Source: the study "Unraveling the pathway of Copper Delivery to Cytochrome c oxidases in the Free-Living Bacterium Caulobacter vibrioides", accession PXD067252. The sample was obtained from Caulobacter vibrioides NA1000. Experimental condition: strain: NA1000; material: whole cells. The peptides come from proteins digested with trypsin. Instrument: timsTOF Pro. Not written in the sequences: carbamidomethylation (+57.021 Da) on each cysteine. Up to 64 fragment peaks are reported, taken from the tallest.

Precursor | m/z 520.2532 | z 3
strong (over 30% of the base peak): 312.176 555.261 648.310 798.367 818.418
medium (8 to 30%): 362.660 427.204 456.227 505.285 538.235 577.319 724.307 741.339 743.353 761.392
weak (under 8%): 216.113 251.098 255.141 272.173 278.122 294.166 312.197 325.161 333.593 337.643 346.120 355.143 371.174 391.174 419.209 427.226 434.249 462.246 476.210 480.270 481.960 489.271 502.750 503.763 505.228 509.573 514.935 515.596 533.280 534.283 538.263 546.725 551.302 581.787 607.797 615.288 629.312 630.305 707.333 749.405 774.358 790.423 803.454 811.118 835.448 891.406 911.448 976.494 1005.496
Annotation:
y2-H2O	294.166
y2	312.176
y5-NH3++	362.660
y5++	371.174
y6-NH3++	391.174
y3	427.204
a4	434.249
y7++	456.227
b4	462.246
b9++	502.750
y8-NH3++	505.228
a5	505.285
b5	533.280
y4-NH3	538.235
y4	555.261
b11-H2O++	615.288
b6-H2O	630.305
b6	648.310
y5-NH3	724.307
y5	741.339
b7	761.392
a8	790.423
y6	798.367
b8	818.418
y7	911.448
Best hit: ARFSADLGWQDHR (0.99)
PTMs: none; Monoisotopic mass: 1557.7437 Da; Precursor mass error: -3.8 ppm; Matched intensity: 76%; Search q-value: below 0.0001; Residues whose order the peaks leave open: A1-S4, H12-R13